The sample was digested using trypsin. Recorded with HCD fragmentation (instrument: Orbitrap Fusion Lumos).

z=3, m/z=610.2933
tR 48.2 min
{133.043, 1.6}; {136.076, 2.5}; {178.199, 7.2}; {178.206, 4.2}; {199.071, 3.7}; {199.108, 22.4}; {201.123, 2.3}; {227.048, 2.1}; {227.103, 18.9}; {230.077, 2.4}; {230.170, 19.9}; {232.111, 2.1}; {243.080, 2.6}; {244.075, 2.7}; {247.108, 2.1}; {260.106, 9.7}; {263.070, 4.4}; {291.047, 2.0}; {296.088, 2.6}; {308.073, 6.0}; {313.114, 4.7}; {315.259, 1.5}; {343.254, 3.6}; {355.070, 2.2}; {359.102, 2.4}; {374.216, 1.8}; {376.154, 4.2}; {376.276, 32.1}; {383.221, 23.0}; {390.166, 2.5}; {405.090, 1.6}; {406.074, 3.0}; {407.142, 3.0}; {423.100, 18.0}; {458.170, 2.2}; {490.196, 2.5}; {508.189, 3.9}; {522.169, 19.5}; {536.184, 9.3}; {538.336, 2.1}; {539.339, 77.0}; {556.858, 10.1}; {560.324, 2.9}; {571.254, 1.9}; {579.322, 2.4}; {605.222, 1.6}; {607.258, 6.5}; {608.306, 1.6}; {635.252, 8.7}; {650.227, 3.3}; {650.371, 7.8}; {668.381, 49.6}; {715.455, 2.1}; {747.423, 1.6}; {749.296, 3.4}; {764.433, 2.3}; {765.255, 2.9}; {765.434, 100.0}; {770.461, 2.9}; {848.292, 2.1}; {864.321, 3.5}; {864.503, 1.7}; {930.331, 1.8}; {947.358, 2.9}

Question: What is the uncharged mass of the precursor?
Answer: Taking the proton mass 1.00728 off the m/z and then multiplying by 3 gives 1827.858 Da.

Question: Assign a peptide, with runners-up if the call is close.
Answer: {"VC(cam)M(ox)DLNDTVPEYK(tmt)": "firm, 99%"}

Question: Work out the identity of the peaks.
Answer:
ion	m/z
immonium C(cam)	133.04
immonium Y	136.08
int PE-CO	199.11
int TV	201.12
int PE	227.10
int ND	230.08
tag ion	230.17
a2	232.11
b2	260.11
int M(ox)D	263.07
int C(cam)M(ox)	308.07
y4-H2O(2+)	374.22
int M(ox)DL	376.15
y1	376.28
y4(2+)	383.22
int PEY	390.17
b3	407.14
int C(cam)M(ox)D	423.10
b4-CH4SO	458.17
int M(ox)DLN	490.20
b4	522.17
int C(cam)M(ox)DL	536.18
y2	539.34
b5-CH4SO	571.25
a5	607.26
b5	635.25
y3-H2O	650.37
y3	668.38
y4-H2O	747.42
b6	749.30
y4	765.43
b7	864.32
y5	864.50
b8-H2O	947.36

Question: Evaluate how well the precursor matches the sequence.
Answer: Theory gives m/z 610.2935; the error is then -0.3 ppm.

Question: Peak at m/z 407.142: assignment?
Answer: m/z 407.142, ion b3, the first 3 residues (VCM), charge 1+.